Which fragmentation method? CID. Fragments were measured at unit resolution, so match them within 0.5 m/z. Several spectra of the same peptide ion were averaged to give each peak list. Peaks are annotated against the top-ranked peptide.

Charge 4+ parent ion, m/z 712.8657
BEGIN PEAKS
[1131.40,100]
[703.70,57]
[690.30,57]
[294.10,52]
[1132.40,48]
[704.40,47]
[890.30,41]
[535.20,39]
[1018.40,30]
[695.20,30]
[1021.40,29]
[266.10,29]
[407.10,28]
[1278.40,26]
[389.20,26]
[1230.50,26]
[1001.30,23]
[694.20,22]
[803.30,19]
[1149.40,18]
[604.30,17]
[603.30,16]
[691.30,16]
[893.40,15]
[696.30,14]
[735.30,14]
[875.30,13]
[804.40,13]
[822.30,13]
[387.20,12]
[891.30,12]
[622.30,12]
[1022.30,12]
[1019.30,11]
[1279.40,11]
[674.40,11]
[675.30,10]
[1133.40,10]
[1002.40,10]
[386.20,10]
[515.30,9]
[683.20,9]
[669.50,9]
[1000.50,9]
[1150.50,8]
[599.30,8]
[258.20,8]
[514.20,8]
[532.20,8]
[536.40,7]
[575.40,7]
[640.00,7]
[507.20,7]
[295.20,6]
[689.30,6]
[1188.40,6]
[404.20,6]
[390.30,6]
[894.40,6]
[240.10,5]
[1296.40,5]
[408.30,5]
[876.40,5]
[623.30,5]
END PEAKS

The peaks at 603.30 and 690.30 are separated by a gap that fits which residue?
The interval measures 87.00 and matches serine (S), residue mass 87.03.

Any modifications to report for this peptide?
Modifications to report: none.

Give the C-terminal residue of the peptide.
It is lysine (K).

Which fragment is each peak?
m/z 404.20: y3 +QEK
m/z 532.20: y4 +Q
m/z 603.30: y5 +A
m/z 690.30: y6 +S
m/z 803.30: y7 +I
m/z 890.30: y8 +S
m/z 1018.40: y9 +Q
m/z 1131.40: y10 +I
m/z 1230.50: y11 +V
m/z 575.40: y15 3+
m/z 1296.40: y22 2+
m/z 514.20: y4-H2O
m/z 1001.30: y9-NH3
m/z 240.10: b2-H2O
m/z 694.20: b6-H2O
m/z 695.20: b6-NH3
m/z 691.30: y6 13C
m/z 696.30: b6-NH3 13C
m/z 891.30: y8 13C
m/z 1002.40: y9-NH3 13C
m/z 1019.30: y9 13C
m/z 1132.40: y10 13C

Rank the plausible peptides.
KEGEHMINWVEKHVIQSISAQQEK
Confidence: 99%

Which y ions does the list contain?
y3, y4, y5, y6, y7, y8, y9, y10, y11, y15 and y22.

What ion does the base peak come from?
m/z 1131.40, ion y10, the last 10 residues (IQSISAQQEK), charge 1+.

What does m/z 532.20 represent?
The peak at m/z 532.20 is assigned to y4, which represents the last 4 residues (QQEK), charge 1+.

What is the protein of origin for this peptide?
ATP synthase peripheral stalk subunit b, mitochondrial (Atp5pb, P19511), residues 210 to 233.